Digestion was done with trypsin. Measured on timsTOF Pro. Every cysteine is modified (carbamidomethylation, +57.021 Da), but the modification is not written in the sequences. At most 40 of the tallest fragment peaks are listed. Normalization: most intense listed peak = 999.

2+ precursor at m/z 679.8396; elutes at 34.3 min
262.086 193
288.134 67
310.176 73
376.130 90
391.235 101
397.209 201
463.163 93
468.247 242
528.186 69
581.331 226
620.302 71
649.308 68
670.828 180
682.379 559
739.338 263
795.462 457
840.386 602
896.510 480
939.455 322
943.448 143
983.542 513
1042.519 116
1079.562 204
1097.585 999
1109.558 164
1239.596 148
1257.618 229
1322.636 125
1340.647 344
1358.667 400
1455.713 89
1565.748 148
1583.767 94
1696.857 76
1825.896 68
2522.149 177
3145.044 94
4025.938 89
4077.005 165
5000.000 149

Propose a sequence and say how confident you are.
TCNSTLTLASYK, probability 0.99

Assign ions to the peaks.
  262.086 b2
  310.176 y2
  376.130 b3
  397.209 y3
  463.163 b4
  468.247 y4
  581.331 y5
  620.302 y11-H2O++
  670.828 parent-H2O++
  682.379 y6
  795.462 y7
  896.510 y8
  983.542 y9
  1097.585 y10
  1239.596 y11-H2O
  1257.618 y11
  1358.667 parent
Likely interfering peptide: FTGLVTGGNYNSK/2 at m/z 679.34, with y7 739.338, y8 840.386, y9 939.455, y11 1109.558